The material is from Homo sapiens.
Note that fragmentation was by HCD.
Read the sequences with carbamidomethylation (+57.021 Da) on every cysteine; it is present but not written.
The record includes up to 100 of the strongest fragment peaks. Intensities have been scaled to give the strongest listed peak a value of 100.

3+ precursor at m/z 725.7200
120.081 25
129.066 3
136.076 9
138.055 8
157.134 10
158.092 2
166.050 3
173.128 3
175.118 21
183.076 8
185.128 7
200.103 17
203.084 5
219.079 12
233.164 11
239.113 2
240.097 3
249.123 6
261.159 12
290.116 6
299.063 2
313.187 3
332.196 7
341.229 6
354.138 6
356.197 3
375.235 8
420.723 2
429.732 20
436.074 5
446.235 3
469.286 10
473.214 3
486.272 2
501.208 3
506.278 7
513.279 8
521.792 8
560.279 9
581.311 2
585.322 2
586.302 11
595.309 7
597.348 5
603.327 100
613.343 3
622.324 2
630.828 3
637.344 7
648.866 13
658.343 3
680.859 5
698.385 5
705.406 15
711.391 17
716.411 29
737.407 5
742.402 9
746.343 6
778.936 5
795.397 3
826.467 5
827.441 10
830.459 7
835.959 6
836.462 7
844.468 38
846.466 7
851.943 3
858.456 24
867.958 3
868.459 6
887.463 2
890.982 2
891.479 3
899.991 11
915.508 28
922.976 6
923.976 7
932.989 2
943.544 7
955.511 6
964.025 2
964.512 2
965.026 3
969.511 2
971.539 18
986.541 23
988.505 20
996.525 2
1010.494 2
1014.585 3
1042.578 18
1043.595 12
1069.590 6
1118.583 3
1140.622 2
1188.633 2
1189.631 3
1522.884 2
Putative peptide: RALQQNFLAM(ox)AAQLPMSIR
Reliability: high
Other possibilities: nothing close
Modifications: oxidation on M10 | Elemental formula: C94H159N29O26S2 | Calculated mass: 2174.1452 Da | Precursor mass error: -3.3 ppm | Explained intensity: 66% | Backbone bonds with an ion: 15 of 18 | Organism: Homo sapiens | Precursor neutral mass: 2174.138 Da | Residues whose order the peaks leave open: R1-L3, S17-I18
Ion assignments: 603.33 = y5 | 844.47 = y7 | 716.41 = y6 | 915.51 = y8 | 120.08 = imm. F | 858.46 = b7 | 986.54 = y9 | 175.12 = y1 | 429.73 = b7 2+ | 1042.58 = b9 | 971.54 = b8 | 200.10 = int. AQ | 711.39 = b6 | 261.16 = int. FL | 219.08 = int. AM(ox) | 586.30 = y5-NH3 | 233.16 = int. FL-CO | 157.13 = int. AL-CO | 469.29 = b4 | 827.44 = y7-NH3 | 375.24 = y3 | 513.28 = b9-NH3 2+ | 521.79 = b9 2+ | 506.28 = y4 | 830.46 = a7 | 185.13 = int. AL | 595.31 = b10 2+ | 332.20 = int. FLA | 943.54 = a8 | 290.12 = int. AM(ox)A | 341.23 = b3 | 597.35 = b5 | 826.47 = y7-H2O | 1014.59 = a9 | 313.19 = int. ALQ | 356.20 = b6 2+ | 630.83 = b11 2+ | 585.32 = y5-H2O | 969.51 = y9-NH3 | 420.72 = b7-H2O 2+ | 1140.62 = y11-CH4SO | 486.27 = b8 2+ | 158.09 = y1-NH3